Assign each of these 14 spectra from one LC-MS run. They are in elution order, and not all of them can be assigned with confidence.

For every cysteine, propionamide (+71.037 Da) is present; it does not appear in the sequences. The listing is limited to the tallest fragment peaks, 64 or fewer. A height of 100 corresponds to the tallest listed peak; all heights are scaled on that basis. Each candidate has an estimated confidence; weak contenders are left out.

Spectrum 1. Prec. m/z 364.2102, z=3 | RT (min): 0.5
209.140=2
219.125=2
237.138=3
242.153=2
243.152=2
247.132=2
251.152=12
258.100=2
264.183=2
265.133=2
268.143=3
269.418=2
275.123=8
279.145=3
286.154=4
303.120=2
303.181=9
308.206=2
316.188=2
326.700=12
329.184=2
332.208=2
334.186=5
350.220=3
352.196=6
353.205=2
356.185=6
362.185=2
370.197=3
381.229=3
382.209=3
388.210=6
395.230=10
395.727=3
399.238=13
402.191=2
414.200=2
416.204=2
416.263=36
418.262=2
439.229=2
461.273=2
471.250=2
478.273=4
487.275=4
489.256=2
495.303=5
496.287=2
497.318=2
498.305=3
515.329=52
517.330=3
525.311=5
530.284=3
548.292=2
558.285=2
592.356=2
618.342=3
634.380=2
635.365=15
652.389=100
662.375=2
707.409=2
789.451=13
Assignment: STLHHVLQR
Reliability: near certain
Modifications: none; Calculated monoisotopic mass: 1089.6043 Da; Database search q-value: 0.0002; Organism: Homo sapiens; Precursor neutral mass: 1089.609 Da
Peak identities: 242.153 = int(LQ), 251.152 = int(LH), 286.154 = y2-NH3, 303.181 = y2, 326.700 = y5++, 334.186 = int(TLH-H2O), 350.220 = int(HVL), 352.196 = int(TLH), 388.210 = int(LHH), 395.230 = y6++, 399.238 = y3-NH3, 416.263 = y3, 439.229 = b4, 487.275 = int(LHHV), 489.256 = int(TLHH), 497.318 = y4-H2O, 498.305 = y4-NH3, 515.329 = y4, 558.285 = b5-H2O, 635.365 = y5-NH3, 652.389 = y5, 789.451 = y6

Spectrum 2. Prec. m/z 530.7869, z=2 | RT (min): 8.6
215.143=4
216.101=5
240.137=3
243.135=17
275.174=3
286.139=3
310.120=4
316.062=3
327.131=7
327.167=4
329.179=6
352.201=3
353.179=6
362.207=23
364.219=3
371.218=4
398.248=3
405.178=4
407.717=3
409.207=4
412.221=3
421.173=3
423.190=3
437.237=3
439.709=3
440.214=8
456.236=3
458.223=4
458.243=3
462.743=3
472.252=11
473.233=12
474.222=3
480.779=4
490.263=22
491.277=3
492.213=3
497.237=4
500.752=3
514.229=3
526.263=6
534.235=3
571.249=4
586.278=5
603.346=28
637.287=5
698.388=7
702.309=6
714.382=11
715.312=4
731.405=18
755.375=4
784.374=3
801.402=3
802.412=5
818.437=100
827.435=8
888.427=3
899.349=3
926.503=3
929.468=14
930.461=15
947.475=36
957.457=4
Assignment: LESQLQSQK
Reliability: near certain
Modifications: none; Calculated monoisotopic mass: 1059.5560 Da; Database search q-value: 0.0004; Organism: Homo sapiens; Precursor neutral mass: 1059.559 Da
Peak identities: 215.143 = a2, 243.135 = b2, 275.174 = y2, 362.207 = y3, 440.214 = b4-H2O, 458.223 = b4, 472.252 = y4-H2O, 473.233 = y4-NH3, 490.263 = y4, 603.346 = y5, 714.382 = y6-NH3, 731.405 = y6, 801.402 = y7-NH3, 818.437 = y7, 929.468 = y8-H2O, 930.461 = y8-NH3, 947.475 = y8

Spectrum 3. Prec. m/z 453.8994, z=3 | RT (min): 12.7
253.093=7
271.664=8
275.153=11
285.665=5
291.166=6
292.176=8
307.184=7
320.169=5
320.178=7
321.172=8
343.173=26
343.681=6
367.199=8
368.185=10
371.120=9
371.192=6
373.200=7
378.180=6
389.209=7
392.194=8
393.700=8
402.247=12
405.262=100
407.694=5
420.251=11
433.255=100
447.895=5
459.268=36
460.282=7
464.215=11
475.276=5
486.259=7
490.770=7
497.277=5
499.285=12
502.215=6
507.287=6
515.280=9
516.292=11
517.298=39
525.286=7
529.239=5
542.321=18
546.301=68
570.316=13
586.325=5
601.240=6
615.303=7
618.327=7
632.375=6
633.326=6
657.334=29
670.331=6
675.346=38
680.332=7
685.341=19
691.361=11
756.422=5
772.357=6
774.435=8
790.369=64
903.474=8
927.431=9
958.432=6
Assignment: RYLHDESGLNR
Reliability: near certain
Modifications: none; Calculated monoisotopic mass: 1358.6691 Da; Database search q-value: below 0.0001; Organism: Homo sapiens; Precursor neutral mass: 1358.676 Da
Peak identities: 253.093 = int(HD), 285.665 = b4++, 292.176 = a2, 320.169 = b2, 343.173 = b5++, 402.247 = y3, 405.262 = a3, 407.694 = b6++, 433.255 = b3, 447.895 = parent-H2O+++, 459.268 = y4, 464.215 = y8++, 529.239 = int(YLHD), 542.321 = a4, 546.301 = y5, 570.316 = b4, 657.334 = y6-H2O, 675.346 = y6, 685.341 = b5, 772.357 = y7-H2O, 790.369 = y7, 927.431 = y8, 958.432 = b8

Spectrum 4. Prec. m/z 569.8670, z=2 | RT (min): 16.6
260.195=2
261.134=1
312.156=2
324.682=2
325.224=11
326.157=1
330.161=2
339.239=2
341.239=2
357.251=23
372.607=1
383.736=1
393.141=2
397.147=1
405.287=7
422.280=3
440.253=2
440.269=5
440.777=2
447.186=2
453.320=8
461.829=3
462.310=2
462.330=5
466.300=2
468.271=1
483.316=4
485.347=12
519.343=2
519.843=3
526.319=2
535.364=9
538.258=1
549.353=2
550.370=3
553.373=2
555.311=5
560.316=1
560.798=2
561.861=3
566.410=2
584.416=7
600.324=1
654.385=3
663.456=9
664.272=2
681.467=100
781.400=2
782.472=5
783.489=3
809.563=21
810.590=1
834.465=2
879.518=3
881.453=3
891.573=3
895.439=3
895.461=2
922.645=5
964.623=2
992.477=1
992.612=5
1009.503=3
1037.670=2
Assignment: TDIKPVKPIK
Reliability: near certain
Modifications: none; Calculated monoisotopic mass: 1137.7121 Da; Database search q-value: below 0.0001; Organism: Homo sapiens; Precursor neutral mass: 1137.719 Da
Peak identities: 260.195 = y2, 312.156 = b3-H2O, 325.224 = int(KPV), 330.161 = b3, 339.239 = y3-H2O, 341.239 = y6++, 357.251 = y3, 405.287 = y7++, 422.280 = int(PVKP), 440.253 = b4-H2O, 440.269 = b8++, 453.320 = y8-NH3++, 461.829 = y8++, 485.347 = y4, 519.343 = y9++, 535.364 = int(PVKPI), 555.311 = b5, 584.416 = y5, 654.385 = b6, 681.467 = y6, 782.472 = b7, 809.563 = y7, 879.518 = b8, 922.645 = y8, 964.623 = a9, 992.612 = b9, 1037.670 = y9

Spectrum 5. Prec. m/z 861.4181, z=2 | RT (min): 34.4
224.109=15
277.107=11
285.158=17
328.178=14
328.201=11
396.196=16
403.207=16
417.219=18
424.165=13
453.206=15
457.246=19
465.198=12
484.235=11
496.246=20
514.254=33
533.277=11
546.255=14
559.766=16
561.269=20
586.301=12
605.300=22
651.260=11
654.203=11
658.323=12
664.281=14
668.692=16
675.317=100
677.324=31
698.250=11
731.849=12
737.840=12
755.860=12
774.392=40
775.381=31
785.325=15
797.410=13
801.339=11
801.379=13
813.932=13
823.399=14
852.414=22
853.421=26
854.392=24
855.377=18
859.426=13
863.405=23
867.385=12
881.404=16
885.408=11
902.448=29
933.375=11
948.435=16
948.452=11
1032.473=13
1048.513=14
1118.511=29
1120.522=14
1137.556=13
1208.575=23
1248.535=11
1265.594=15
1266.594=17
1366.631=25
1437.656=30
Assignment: AAAAATFSEQVGGGSGGAGR
Reliability: very likely
Modifications: none; Calculated monoisotopic mass: 1720.8129 Da; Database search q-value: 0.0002; Organism: Homo sapiens; Precursor neutral mass: 1720.822 Da
Peak identities: 285.158 = b4, 417.219 = y5, 457.246 = b6, 465.198 = int(TFSE), 559.766 = y13++, 561.269 = y7, 586.301 = b7-H2O, 675.317 = y9, 774.392 = y10, 852.414 = parent-H2O++, 885.408 = y11-NH3, 902.448 = y11, 948.435 = b10, 1118.511 = y13, 1265.594 = y14, 1266.594 = y14 M+1, 1366.631 = y15, 1437.656 = y16

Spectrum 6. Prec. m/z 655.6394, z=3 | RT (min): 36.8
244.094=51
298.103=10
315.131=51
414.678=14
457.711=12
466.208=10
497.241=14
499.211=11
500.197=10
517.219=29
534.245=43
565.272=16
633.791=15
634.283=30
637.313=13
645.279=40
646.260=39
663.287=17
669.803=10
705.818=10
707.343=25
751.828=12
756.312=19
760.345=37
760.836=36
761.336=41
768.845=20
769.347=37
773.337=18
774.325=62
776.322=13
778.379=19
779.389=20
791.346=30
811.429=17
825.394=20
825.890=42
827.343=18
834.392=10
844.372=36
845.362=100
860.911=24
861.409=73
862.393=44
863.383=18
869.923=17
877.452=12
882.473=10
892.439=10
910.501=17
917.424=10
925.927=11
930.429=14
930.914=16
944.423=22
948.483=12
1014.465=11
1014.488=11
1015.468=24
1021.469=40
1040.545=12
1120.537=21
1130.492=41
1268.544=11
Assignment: not identified
Precursor neutral mass: 1963.896 Da

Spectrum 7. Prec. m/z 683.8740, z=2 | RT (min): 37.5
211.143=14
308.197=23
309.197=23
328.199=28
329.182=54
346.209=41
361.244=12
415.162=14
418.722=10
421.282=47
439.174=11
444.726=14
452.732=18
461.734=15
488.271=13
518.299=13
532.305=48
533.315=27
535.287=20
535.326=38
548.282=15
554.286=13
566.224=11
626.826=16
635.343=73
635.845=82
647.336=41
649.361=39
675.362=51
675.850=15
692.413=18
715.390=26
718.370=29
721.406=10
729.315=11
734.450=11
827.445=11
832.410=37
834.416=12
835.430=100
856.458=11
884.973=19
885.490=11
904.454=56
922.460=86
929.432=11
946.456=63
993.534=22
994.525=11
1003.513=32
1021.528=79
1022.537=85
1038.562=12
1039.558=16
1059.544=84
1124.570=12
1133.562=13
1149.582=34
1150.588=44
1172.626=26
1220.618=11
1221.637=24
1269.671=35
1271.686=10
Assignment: PPLLNNADSVQAK
Reliability: near certain
Modifications: none; Calculated monoisotopic mass: 1365.7252 Da; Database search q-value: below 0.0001; Organism: Homo sapiens; Precursor neutral mass: 1365.733 Da
Peak identities: 211.143 = int(PL), 308.197 = b3, 328.199 = y3-H2O, 329.182 = y3-NH3, 346.209 = y3, 421.282 = b4, 518.299 = b5-NH3, 532.305 = y5, 535.326 = b5, 626.826 = y12-NH3++, 635.343 = y12++, 635.845 = y12++ M+1, 647.336 = y6, 649.361 = b6, 675.362 = parent-NH3++, 718.370 = y7, 832.410 = y8, 835.430 = b8, 904.454 = b9-H2O, 922.460 = b9, 929.432 = y9-NH3, 946.456 = y9, 993.534 = a10, 1003.513 = b10-H2O, 1021.528 = b10, 1022.537 = b10 M+1, 1059.544 = y10, 1149.582 = b11, 1150.588 = b11 M+1, 1172.626 = y11, 1220.618 = b12, 1269.671 = y12

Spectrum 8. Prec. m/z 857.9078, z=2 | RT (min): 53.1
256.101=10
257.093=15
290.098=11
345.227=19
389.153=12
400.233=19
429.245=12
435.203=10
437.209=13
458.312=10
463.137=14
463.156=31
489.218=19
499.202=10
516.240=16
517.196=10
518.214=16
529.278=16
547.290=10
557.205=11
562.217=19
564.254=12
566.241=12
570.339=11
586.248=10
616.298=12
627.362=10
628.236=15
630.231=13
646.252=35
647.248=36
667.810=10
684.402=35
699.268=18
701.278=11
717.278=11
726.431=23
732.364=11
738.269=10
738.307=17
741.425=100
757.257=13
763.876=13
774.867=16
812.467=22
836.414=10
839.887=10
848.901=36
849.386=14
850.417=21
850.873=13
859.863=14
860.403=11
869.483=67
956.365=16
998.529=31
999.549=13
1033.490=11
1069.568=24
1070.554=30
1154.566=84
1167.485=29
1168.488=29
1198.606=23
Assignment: AW[Oxidation]DQEAEGAGPELGLR
Reliability: likely
Precursor neutral mass: 1713.801 Da
Peak identities: 345.227 = y3, 389.153 = b3, 458.312 = y4, 499.202 = b4-H2O, 517.196 = b4, 628.236 = b5-H2O, 646.252 = b5, 684.402 = y6, 699.268 = b6-H2O, 717.278 = b6, 741.425 = y7, 812.467 = y8, 848.901 = parent-H2O++, 849.386 = parent-NH3++, 869.483 = y9, 956.365 = b9-H2O, 998.529 = y10, 1069.568 = y11, 1198.606 = y12

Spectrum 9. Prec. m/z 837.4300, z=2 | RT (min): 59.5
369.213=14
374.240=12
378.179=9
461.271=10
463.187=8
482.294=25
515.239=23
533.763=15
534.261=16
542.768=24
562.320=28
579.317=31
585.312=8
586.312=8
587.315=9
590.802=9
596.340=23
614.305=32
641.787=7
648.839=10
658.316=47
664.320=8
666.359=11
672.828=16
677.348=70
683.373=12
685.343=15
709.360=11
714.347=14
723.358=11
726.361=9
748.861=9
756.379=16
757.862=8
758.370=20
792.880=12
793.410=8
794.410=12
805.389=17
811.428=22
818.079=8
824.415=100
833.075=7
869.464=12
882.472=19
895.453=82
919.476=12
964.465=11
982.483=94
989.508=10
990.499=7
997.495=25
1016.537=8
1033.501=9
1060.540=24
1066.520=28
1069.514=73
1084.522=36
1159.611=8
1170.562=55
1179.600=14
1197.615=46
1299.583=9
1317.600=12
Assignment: no reliable match
Precursor neutral mass: 1672.845 Da

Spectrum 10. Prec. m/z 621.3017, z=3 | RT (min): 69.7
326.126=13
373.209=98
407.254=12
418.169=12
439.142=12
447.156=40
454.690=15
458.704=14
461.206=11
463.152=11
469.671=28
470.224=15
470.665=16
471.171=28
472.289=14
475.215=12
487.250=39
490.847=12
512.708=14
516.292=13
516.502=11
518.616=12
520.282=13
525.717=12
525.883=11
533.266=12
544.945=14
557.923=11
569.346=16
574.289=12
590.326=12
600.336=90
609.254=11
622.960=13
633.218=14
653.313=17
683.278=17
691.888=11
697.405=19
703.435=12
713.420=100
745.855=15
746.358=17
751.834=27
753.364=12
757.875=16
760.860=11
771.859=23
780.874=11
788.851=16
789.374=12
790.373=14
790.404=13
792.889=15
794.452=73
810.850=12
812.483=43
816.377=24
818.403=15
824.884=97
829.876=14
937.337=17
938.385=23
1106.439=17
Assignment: TLASAGGPDNLVLLNPEK with an iron(III) ion in place of three protons (+52.911 Da); the site is not settled
Reliability: toss-up
Precursor neutral mass: 1860.883 Da
Peak identities: 373.209 = b4, 470.224 = y4-NH3, 487.250 = y4, 600.336 = y5, 713.420 = y6, 788.851 = y15++, 812.483 = y7, 937.337 = b10

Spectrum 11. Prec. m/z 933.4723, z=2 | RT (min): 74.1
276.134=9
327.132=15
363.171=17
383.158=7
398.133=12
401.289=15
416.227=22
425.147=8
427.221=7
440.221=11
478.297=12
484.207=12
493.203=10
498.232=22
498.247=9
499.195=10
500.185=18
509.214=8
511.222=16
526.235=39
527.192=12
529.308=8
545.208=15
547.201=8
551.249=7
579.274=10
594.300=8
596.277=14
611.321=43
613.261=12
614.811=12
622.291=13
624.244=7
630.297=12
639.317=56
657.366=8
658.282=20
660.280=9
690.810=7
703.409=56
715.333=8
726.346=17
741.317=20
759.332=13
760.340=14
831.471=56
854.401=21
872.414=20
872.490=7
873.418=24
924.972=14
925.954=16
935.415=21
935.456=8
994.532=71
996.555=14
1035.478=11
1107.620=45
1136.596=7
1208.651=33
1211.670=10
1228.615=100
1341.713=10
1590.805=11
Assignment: FQD[Dehydrated]GDLTLYQSNTILR
Reliability: toss-up
Competing matches: FQDGD[Dehydrated]LTLYQSNTILR [toss-up]
The doubt is over which residue is modified.
Organism: Homo sapiens; Precursor neutral mass: 1864.930 Da
Peak identities, taking the likeliest candidate: 276.134 = b2, 383.158 = int(D[Dehydrated]GDL), 398.133 = int(QD[Dehydrated]GD), 401.289 = y3, 493.203 = int(YQSN), 527.192 = b5-H2O, 545.208 = b5, 658.282 = b6, 703.409 = y6, 741.317 = b7-H2O, 759.332 = b7, 831.471 = y7, 854.401 = b8-H2O, 872.414 = b8, 924.972 = parent-NH3++, 994.532 = y8, 1035.478 = b9, 1107.620 = y9, 1208.651 = y10, 1590.805 = y14

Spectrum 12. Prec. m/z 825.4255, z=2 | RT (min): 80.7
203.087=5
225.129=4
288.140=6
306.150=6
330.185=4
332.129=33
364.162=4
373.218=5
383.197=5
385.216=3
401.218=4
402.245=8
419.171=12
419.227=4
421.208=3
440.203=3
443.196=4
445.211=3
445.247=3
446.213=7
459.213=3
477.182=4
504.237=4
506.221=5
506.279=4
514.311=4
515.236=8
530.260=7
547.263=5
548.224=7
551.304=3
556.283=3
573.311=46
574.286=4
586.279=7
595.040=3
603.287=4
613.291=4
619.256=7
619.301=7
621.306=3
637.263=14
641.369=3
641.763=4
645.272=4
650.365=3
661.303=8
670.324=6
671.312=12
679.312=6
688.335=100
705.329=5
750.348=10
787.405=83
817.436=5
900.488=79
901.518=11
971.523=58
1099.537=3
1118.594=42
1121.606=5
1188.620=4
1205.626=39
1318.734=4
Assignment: AMELSFALVN[Deamidated]GNNIR
Reliability: near certain
Modifications: deamidation on N10; Calculated monoisotopic mass: 1648.8243 Da; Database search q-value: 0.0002; Organism: Homo sapiens; Precursor neutral mass: 1648.836 Da
Peak identities: 203.087 = b2, 332.129 = b3, 385.216 = y3-NH3, 402.245 = y3, 419.227 = int(LSFA), 445.211 = b4, 556.283 = y5-NH3, 573.311 = y5, 661.303 = b6-H2O, 671.312 = y6-NH3, 679.312 = b6, 688.335 = y6, 750.348 = b7, 787.405 = y7, 900.488 = y8, 971.523 = y9, 1118.594 = y10, 1205.626 = y11

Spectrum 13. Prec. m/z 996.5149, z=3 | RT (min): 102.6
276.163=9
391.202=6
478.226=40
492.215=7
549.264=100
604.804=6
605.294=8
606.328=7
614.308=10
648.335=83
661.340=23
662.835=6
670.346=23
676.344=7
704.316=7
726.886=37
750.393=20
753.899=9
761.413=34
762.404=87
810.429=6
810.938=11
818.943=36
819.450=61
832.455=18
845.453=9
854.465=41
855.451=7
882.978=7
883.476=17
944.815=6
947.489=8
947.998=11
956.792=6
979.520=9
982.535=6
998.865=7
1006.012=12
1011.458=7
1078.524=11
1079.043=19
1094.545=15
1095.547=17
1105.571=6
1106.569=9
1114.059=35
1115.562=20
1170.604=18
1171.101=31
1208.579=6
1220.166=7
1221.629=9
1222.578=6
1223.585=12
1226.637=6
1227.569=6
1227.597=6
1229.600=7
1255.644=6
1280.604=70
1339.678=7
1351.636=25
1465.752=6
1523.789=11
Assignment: RFSPYVFNGGTILAIAGEDFAIVASDTR
Reliability: near certain
Modifications: none; Calculated monoisotopic mass: 2986.5189 Da; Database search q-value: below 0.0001; Organism: Homo sapiens; Precursor neutral mass: 2986.523 Da
Peak identities: 276.163 = y2, 391.202 = b3, 478.226 = y4, 549.264 = y5, 604.804 = b11-H2O++, 605.294 = b11-NH3++, 648.335 = y6, 661.340 = b12-H2O++, 670.346 = b12++, 726.886 = b13++, 750.393 = b6, 753.899 = b14-NH3++, 761.413 = y7, 762.404 = b14++, 810.429 = b15-NH3++, 810.938 = b15-NH3++ M+1, 818.943 = b15++, 819.450 = b15++ M+1, 832.455 = y8, 845.453 = b16-H2O++, 854.465 = b16++, 882.978 = b17++, 947.489 = b18++, 947.998 = b18++ M+1, 979.520 = y9, 1078.524 = b20++, 1094.545 = y10, 1095.547 = y10 M+1, 1105.571 = b21-NH3++, 1114.059 = b21++, 1170.604 = b22++, 1171.101 = b22++ M+1, 1208.579 = b11-H2O, 1223.585 = y11, 1255.644 = b24++, 1280.604 = y12, 1339.678 = b12, 1351.636 = y13, 1523.789 = b14

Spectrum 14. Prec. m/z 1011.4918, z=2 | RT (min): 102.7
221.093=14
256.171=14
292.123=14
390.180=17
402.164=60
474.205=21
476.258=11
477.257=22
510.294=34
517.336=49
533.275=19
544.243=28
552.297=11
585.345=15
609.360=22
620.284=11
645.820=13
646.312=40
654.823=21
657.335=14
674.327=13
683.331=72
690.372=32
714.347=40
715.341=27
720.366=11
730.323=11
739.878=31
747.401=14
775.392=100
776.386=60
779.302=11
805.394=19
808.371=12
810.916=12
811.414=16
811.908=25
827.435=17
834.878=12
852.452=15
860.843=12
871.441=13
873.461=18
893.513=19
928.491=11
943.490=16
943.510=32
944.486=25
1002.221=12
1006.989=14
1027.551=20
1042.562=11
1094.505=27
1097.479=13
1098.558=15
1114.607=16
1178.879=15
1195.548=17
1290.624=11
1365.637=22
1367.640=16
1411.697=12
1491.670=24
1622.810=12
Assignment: LAACFLDSMATLGLAAYGY
Reliability: very likely
Modifications: only the fixed ones; Calculated monoisotopic mass: 2020.9638 Da; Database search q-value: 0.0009; Precursor neutral mass: 2020.969 Da
Peak identities: 221.093 = y2-H2O, 402.164 = y3, 544.243 = y5, 657.335 = y6, 690.372 = b6, 714.347 = y7, 805.394 = b7, 827.435 = y8, 928.491 = y9, 1094.505 = b10, 1195.548 = b11, 1290.624 = b12-H2O, 1365.637 = b13

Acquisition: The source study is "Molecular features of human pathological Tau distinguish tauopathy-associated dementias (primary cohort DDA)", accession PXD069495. Sample species: Homo sapiens. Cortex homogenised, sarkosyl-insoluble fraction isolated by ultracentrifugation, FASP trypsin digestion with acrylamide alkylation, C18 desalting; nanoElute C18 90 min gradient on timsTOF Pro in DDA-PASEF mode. Recorded for this sample: material: cerebral cortex; clinical group: Alzheimer disease; extract: sarkosyl-insoluble fraction. Cleavage enzyme: trypsin. Measured on timsTOF Pro.